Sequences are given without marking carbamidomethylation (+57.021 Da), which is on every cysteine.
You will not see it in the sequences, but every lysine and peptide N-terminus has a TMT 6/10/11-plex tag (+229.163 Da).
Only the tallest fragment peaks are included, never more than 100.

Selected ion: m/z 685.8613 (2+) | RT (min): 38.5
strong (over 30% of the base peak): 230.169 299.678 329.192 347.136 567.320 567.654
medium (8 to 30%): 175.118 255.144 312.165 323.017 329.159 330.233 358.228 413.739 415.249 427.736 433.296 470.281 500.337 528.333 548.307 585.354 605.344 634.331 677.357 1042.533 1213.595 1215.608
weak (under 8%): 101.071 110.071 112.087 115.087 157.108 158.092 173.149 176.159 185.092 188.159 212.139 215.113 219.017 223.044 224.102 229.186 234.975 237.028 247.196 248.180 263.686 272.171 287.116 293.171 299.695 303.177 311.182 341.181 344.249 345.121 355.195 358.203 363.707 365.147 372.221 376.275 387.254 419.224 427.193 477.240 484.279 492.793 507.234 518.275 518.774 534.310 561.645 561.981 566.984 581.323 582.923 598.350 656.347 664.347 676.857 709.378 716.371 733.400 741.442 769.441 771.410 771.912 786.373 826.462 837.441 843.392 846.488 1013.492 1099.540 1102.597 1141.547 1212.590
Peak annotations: 175.118 y1 +R | 272.171 y2 +P | 329.192 y3 +G | 786.373 y8 | 843.392 y9 +G | 1013.492 y11 +GL | 358.228 b1 +Q | 415.249 b2 +G | 528.333 b3 +L | 585.354 b4 +G | 769.441 b6 +PS | 826.462 b7 +G | 1042.533 b9 +TD | 157.108 y1-H2O | 158.092 y1-NH3 | 255.144 y2-NH3 | 311.182 y3-H2O | 312.165 y3-NH3 | 427.193 y4-NH3 | 330.233 a1 | 387.254 a2 | 500.337 a3 | 741.442 a6 | 676.857 parent-H2O++ | 355.195 LGPS internal | 101.071 immonium Q | 112.087 immonium R-NH3 | 230.169 intact tag | 677.357 parent-H2O++ iso1
Possible identities: {"QGLGPSGTDGPR": 0.99}
Modifications: only the fixed ones; Intensity explained: 41%; Cleavages seen: 9 of 11; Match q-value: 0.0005; Protein: General transcription factor 3C polypeptide 5 (Gtf3c5, Q8R2T8); Location: 368-379; Observed mass: 1369.708 Da; Stretches of unproven order: P5-S6, T8-D9

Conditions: The analysed material came from Mus musculus. Experimental condition: material: CD4+ T cell blasts; extract: streptavidin affinity purification; mixed: p110δ-AviTag vs control pull-down, unstimulated vs TCR-stimulated. Digestion was done with trypsin. The peptide ions were fragmented by HCD; the mass spectrometer was Q Exactive Plus.